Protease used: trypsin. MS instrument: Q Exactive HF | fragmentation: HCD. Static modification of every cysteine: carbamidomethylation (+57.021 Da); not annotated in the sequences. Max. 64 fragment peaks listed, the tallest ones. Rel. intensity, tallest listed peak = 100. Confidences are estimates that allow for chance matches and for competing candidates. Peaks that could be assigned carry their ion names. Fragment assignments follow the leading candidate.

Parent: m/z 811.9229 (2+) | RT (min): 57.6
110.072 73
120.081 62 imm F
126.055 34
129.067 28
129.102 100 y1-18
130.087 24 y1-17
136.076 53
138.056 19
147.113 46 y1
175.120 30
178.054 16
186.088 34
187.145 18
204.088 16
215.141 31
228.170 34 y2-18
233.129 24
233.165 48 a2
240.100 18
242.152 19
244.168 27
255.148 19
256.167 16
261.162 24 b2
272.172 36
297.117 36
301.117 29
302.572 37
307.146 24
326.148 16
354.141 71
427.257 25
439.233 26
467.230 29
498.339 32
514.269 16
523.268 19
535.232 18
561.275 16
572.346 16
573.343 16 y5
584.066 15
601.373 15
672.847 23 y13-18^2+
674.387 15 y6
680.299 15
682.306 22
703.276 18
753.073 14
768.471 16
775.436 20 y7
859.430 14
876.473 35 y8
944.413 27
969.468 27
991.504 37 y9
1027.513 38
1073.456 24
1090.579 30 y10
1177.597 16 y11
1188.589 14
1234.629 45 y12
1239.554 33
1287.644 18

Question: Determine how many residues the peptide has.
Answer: The peptide has 15 residues.

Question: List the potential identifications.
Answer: FLQGSVDTTTAQQVK
Match confidence: firm
Could also be: none in contention

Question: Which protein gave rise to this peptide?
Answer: Uncharacterized protein (GEV33_003400, A0A8J6HPW8), residues 94 to 108.

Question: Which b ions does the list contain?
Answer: b2.

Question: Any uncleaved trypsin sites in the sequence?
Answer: Missed sites: 0.